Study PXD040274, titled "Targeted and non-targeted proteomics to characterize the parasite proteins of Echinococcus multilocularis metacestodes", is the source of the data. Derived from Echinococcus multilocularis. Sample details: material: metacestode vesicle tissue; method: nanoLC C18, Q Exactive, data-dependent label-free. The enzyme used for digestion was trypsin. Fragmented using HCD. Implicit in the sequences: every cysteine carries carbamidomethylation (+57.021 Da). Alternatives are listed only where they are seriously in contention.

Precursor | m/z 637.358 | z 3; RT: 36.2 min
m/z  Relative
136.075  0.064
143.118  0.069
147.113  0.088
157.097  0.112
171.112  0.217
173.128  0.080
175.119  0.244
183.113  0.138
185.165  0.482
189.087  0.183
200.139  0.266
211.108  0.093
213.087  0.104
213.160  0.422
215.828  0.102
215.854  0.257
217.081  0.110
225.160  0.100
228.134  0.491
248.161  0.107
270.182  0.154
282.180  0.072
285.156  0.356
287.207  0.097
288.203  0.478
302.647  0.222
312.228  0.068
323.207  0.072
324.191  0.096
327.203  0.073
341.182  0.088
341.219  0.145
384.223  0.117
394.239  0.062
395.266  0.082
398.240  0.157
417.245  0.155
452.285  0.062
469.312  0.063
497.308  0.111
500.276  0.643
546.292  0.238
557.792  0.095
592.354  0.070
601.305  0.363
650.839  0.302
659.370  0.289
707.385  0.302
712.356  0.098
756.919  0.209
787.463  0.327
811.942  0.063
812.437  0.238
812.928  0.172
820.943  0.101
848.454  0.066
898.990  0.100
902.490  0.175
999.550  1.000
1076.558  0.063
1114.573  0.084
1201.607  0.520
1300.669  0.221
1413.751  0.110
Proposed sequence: LGVQVLVSDPDKLEEIR
ID confidence: 99%
Other possibilities: nothing close
Mods: none
Chemical formula: C84H144N22O28
Monoisotopic mass: 1909.0520 Da
Explained intensity: 80%
Bonds covered: 16 of 16
From protein: T-complex protein 1 subunit alpha (EmuJ_000826700, A0A068YEM2)
Taxon: Echinococcus multilocularis
Precursor neutral mass: 1909.052 Da
Order taken from the database: none
What each peak is: {"143.118": "a2", "157.097": "int GV", "171.112": "b2", "175.119": "y1", "185.165": "int VL-28", "200.139": "int VQ-28", "213.087": "int DP", "213.160": "int VL", "228.134": "int VQ", "270.182": "b3", "285.156": "int GVQ", "288.203": "y2", "312.228": "int VLV", "327.203": "int VQV", "341.182": "int PDK", "341.219": "int QVL", "384.223": "int GVQV", "394.239": "y6^2", "398.240": "b4", "417.245": "y3", "469.312": "a5", "497.308": "b5", "500.276": "y8^2", "546.292": "y4", "557.792": "y9^2", "601.305": "y10^2", "650.839": "y11^2", "659.370": "y5", "707.385": "y12^2", "756.919": "y13^2", "787.463": "y6", "811.942": "b15^2", "812.437": "y14-17^2", "820.943": "y14^2", "898.990": "y16^2", "902.490": "y7", "999.550": "y8", "1114.573": "y9", "1201.607": "y10", "1300.669": "y11", "1413.751": "y12"}